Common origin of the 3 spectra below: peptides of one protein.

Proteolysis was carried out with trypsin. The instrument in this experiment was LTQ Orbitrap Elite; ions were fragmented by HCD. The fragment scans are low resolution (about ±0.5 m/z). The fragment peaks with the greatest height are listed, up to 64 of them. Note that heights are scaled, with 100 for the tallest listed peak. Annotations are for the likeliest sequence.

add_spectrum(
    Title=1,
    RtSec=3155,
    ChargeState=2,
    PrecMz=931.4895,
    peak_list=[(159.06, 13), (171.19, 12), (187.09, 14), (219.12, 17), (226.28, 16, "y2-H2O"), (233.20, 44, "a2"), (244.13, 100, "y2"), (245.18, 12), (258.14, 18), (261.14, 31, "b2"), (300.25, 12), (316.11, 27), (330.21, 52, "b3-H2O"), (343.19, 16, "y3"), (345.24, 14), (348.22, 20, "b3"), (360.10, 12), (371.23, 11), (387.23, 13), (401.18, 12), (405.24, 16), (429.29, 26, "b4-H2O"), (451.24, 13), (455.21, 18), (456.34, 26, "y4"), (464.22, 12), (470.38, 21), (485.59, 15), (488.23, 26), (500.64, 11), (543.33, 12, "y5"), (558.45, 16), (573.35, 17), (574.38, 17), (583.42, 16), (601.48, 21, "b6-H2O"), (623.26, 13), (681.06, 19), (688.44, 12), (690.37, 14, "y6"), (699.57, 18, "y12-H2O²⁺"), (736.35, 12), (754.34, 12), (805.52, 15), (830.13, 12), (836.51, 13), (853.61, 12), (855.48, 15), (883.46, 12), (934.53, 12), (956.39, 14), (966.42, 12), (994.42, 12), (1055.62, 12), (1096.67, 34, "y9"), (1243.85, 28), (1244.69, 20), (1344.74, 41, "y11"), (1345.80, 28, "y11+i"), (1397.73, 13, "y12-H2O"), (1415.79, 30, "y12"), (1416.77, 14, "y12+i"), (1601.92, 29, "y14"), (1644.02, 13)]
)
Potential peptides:
1) IFSVATFYENFSLVPK - 99%

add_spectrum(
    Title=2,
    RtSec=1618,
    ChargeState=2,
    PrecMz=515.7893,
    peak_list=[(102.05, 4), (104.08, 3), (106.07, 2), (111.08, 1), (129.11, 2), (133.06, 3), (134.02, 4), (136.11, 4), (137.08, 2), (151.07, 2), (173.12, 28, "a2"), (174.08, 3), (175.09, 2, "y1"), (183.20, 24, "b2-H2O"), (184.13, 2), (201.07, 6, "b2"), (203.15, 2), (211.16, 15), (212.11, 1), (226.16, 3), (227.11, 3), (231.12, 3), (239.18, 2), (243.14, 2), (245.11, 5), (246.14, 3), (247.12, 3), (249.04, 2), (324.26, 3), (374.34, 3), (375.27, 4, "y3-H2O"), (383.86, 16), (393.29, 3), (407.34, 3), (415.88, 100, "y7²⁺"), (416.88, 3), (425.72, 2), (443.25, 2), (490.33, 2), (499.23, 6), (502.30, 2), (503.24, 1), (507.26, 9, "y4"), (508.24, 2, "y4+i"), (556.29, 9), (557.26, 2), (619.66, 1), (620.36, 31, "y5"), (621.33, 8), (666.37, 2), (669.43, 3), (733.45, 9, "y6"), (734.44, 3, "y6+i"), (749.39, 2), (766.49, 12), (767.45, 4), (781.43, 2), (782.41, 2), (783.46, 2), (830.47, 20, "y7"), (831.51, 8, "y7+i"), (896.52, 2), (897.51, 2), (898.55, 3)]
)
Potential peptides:
1) SIPILNAM[Oxidation]R - 99%

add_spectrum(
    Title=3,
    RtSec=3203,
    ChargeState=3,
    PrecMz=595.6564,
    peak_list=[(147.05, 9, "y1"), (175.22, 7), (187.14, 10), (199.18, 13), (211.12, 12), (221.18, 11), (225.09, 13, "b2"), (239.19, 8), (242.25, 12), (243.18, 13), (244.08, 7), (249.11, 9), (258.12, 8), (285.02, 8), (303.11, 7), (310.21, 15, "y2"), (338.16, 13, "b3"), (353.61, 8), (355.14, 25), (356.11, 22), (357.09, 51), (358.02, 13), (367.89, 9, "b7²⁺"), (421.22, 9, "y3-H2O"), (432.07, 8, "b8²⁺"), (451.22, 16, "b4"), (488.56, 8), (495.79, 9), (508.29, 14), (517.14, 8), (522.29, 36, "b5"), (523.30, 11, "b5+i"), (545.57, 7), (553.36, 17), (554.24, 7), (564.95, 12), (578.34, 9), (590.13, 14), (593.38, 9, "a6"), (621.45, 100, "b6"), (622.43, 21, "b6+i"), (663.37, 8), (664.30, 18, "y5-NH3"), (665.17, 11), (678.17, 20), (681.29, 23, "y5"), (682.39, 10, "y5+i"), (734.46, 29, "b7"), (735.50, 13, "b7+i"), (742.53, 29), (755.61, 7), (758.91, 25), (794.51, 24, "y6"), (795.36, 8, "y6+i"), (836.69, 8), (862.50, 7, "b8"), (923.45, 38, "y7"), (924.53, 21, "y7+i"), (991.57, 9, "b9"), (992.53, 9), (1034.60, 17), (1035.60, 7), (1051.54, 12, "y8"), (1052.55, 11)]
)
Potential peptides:
1) SHLIAVLQEIQNEYK - 99%

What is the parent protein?
NADH dehydrogenase (Ubiquinone) 24 kDa subunit (Ccel_2305, B8I4Y8, Ruminiclostridium cellulolyticum).

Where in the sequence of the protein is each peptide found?
SHLIAVLQEIQNEYK (21-35), IFSVATFYENFSLVPK (56-71), SIPILNAMR (89-97).

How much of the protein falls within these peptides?
They account for 40 of the protein's 157 residues (25%).